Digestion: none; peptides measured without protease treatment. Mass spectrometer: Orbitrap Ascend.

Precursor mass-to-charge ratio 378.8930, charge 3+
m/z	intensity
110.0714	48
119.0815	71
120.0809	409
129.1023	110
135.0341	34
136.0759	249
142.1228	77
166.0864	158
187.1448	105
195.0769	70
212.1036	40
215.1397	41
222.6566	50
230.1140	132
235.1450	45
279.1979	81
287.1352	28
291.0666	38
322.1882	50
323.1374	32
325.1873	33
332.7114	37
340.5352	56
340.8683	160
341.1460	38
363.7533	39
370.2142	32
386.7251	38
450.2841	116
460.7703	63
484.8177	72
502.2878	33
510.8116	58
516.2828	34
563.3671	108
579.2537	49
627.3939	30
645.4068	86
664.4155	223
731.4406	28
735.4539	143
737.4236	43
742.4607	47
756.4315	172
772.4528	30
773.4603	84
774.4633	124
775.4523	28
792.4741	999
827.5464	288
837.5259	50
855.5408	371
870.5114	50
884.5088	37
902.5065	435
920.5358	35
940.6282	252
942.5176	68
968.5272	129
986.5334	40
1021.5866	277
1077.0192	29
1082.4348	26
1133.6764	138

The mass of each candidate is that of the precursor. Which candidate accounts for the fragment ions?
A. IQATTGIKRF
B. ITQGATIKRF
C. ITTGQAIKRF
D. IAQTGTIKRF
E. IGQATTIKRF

Answer B: ITQGATIKRF. Count the b and y ions that match: 5 for A, 12 for B, 8 for C, 7 for D and 8 for E.

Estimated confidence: 99%
Assignments: F immonium = 120.0809 | y1 = 166.0864 | a2 = 187.1448 | int TQ-H2O = 212.1036 | b2 = 215.1397 | int TQ = 230.1140 | int TQG = 287.1352 | y2 = 322.1882 | b3-H2O = 325.1873 | y5++ = 332.7114 | y3 = 450.2841 | y8++ = 460.7703 | y9-H2O++ = 502.2878 | y4 = 563.3671 | y5 = 664.4155 | y6 = 735.4539 | y7-H2O = 774.4633 | y7-NH3 = 775.4523 | y7 = 792.4741 | y8 = 920.5358 | y9 = 1021.5866